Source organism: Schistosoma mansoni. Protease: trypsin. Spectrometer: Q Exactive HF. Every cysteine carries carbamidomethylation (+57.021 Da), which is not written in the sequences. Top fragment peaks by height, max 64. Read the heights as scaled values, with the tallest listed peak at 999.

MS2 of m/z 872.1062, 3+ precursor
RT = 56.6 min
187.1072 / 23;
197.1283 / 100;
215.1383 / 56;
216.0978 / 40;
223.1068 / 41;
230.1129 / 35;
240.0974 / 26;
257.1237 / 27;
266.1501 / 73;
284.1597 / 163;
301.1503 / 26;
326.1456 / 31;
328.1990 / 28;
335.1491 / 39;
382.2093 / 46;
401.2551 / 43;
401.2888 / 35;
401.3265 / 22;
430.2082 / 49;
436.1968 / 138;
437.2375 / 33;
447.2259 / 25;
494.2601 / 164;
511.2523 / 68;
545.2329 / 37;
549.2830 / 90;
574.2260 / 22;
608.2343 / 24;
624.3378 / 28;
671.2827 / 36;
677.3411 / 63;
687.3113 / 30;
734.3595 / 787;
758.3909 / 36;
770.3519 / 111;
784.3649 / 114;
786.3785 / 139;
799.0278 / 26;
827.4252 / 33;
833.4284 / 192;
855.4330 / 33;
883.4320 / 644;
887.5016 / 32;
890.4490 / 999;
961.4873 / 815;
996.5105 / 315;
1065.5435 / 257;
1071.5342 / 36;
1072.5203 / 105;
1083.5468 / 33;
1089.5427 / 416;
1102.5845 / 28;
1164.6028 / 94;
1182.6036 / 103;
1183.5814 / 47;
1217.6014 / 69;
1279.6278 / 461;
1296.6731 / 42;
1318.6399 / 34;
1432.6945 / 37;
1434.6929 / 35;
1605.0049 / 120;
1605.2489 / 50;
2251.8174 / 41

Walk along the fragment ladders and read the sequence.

With m/z 872.1062 and charge 3+, the precursor has a neutral mass of 2613.297 Da.

Stepping through the y ions from the C-terminus, beginning from water plus a proton (19.018):
y2 335.1491: +316.1313 = maybe C(+57.02) + R; order not shown
y3 436.1968: +101.0477 = T
y4 549.2830: +113.0862 = L/I
y5 677.3411: +128.0581 = Q
y6 734.3595: +57.0184 = G
y7 833.4284: +99.0689 = V
y8 890.4490: +57.0206 = G
y9 961.4873: +71.0383 = A
y10 1089.5427: +128.0554 = Q
y11 1217.6014: +128.0587 = Q
y12 1318.6399: +101.0385 = T
y13 1432.6945: +114.0546 = N
Between the last y ion and the whole peptide (MH+): 1181.61 = an open gap

b series, read from the N-terminus, starting from a proton (1.007):
b? 624.3378: +623.3305 = an open gap
b? 784.3649: +160.0271 = C(+57.02)
b? 883.4320: +99.0671 = V
b? 996.5105: +113.0785 = L/I
b? 1083.5468: +87.0363 = S
b? 1296.6731: +213.1263 = maybe G + R, or N + V; order not shown

The complement of y 1432.6945 lies 99.07 from b 1083.5468: V

From these steps alone: <623.3305>CVLSVNTQQAGVGQLT<316.1313>. Each L may be isoleucine.

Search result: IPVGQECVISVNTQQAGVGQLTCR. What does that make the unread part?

- IPVGQE: calculated 623.328, observed 623.3305
- C[Carbamidomethyl]R: calculated 316.132, observed 316.1313
Calculated mass 2613.300 Da; observed 2613.297 Da.

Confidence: 99%
Interpreted peaks:
187.11 int(SV)
197.13 int(PV)
215.14 int(LT)
216.10 int(NT)
230.11 int(TQ)
257.12 int(QQ)
301.15 int(SVN)
335.15 y2+
382.21 int(PVGQ)
436.20 y3+
511.25 int(PVGQE)
549.28 y4+
624.34 b6+
671.28 int(PVGQEC)
677.34 y5+
734.36 y6+
784.36 b7+
833.43 y7+
855.43 a8+
883.43 b8+
890.45 y8+
961.49 y9+
996.51 b9+
1065.54 b10-H2O+
1071.53 y10-H2O+
1072.52 y10-NH3+
1083.55 b10+
1089.54 y10+
1164.60 b11-H2O+
1217.60 y11+
1279.63 b12-NH3+
1296.67 b12+
1318.64 y12+
1432.69 y13+